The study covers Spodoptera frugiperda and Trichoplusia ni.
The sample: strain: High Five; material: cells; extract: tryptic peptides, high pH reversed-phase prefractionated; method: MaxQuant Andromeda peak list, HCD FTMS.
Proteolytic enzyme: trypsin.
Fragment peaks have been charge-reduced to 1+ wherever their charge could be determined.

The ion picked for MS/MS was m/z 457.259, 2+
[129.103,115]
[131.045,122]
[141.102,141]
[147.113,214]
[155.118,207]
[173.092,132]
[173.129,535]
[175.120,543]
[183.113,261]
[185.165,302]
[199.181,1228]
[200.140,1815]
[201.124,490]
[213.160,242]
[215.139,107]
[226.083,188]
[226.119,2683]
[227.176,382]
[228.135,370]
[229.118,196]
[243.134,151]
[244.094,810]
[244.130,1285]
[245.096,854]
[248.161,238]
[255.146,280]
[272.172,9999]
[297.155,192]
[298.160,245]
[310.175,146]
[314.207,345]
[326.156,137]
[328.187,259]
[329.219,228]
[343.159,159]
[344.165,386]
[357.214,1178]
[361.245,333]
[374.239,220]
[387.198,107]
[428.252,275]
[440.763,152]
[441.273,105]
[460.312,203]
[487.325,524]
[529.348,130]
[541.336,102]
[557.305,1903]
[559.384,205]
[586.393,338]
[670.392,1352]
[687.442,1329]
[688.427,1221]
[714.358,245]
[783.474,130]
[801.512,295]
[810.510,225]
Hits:
1. [Carbamyl]-SLLVADPR, 90%
Modifications: carbamylation on the N-terminus; Molecular formula: C39H68N12O13; Theoretical neutral mass: 912.5029 Da; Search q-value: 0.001; Neutral mass: 912.503 Da
Assigned peaks: 272.172 = y2; 226.119 = b2-H2O; 557.305 = y5; 670.392 = y6; 244.130 = b2; 199.181 = internal LL-CO; 357.214 = b3; 175.120 = y1; 227.176 = internal LL; 185.165 = internal LV-CO; 255.146 = y2-NH3; 213.160 = internal LV; 329.219 = a3; 783.474 = y7; 131.045 = b1; 387.198 = y3